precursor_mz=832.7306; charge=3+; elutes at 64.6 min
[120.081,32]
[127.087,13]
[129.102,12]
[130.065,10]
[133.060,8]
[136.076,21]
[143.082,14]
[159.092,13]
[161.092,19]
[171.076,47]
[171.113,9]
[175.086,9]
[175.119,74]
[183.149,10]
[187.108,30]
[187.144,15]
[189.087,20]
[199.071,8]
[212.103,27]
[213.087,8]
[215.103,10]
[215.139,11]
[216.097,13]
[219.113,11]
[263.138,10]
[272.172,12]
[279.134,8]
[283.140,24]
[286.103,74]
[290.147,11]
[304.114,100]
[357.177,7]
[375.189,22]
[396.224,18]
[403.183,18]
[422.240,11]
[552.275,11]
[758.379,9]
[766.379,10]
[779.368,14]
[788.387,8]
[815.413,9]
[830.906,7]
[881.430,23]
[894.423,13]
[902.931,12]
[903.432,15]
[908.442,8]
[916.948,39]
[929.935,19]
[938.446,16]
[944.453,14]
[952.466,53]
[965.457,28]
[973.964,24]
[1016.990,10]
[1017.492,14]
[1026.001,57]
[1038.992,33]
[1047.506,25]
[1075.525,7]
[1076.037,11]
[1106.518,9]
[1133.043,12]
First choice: no peptide assigned
Precursor neutral mass: 2495.170 Da

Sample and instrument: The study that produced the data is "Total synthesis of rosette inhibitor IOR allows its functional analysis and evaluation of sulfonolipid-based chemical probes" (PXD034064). The digestion used trypsin.